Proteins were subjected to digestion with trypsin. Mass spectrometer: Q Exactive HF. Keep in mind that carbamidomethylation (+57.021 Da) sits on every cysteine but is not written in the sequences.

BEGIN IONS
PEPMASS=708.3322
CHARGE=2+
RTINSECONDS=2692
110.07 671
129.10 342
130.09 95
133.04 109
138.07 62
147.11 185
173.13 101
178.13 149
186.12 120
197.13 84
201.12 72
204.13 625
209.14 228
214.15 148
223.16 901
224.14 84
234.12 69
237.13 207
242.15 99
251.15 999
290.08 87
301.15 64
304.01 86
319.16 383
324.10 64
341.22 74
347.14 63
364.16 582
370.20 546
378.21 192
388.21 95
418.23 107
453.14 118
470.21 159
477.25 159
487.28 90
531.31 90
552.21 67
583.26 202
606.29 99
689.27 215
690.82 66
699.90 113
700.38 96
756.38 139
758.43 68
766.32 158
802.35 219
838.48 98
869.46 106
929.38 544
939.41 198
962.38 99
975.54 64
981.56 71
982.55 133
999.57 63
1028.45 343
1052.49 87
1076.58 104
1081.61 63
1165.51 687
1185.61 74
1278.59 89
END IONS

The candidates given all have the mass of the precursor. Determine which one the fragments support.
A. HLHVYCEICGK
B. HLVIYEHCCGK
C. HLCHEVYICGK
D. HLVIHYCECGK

A, peptide HLHVYCEICGK.

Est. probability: 99%
Annotation: y1 147.11 | y2 204.13 | y3 364.16 | y4 477.25 | y5 606.29 | y6 766.32 | y7 929.38 | y8 1028.45 | y9 1165.51 | y9(2+) 583.26 | y10 1278.59 | b2 251.15 | b3 388.21 | b4 487.28 | b7 939.41 | b7(2+) 470.21 | b8 1052.49 | y1-H2O 129.10 | y1-NH3 130.09 | y2-H2O 186.12 | y3-NH3 347.14 | b3-H2O 370.20 | a2 223.16 | int. HV-CO 209.14 | int. HV 237.13 | int. CE 290.08 | int. YC 324.10 | int. YCE 453.14 | int. VYCE 552.21 | Imm-H 110.07 | Imm-C(cam) 133.04